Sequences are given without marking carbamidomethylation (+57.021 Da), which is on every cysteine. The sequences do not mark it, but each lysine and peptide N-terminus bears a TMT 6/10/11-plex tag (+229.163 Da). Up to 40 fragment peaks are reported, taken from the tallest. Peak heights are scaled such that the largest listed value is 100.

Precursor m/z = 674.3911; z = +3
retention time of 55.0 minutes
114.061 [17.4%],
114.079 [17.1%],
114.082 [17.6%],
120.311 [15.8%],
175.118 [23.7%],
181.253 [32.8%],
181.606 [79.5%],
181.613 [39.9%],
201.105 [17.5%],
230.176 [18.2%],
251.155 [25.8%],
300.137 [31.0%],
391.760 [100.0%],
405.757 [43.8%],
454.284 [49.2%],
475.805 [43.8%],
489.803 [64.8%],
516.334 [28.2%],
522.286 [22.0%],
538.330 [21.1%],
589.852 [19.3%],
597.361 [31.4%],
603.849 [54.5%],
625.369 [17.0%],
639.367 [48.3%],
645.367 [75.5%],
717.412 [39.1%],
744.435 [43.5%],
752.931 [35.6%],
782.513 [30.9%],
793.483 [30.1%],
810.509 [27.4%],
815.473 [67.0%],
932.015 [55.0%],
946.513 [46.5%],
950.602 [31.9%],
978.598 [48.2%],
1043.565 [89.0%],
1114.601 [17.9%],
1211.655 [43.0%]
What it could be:
1. DRLPVPAPMAVGAIQTR (confident, 99%)
Precursor error: +3.0 ppm | Explained intensity: 67% | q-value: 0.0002 | Order not shown by the fragments: D1-R2, L3-V5, I14-T16
Ion assignments:
1043.57: y(10)
645.37: y(6)
815.47: y(8)
489.80: b(7)^2
603.85: b(9)^2
454.28: b(6)^2
639.37: b(10)^2
978.60: b(7)
946.51: y(9)
405.76: b(5)^2
744.44: y(7)
1211.66: y(12)
717.41: b(12)^2
752.93: b(13)^2
950.60: a(7)
597.36: b(3)-NH3
300.14: APM internal
782.51: a(5)
793.48: b(5)-NH3
810.51: b(5)
251.16: b(2)^2
175.12: y(1)
522.29: y(10)^2
538.33: b(8)^2
1114.60: y(11)

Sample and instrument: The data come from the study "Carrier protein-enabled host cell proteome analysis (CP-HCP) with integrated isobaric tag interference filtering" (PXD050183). In terms of species, the sample is from Escherichia coli. Sample conditions: strain: DH5-alpha; material: cell lysate digest; medium: LB broth. Proteins were proteolysed with trypsin. Tandem mass spectra were obtained on Orbitrap Fusion by means of HCD fragmentation.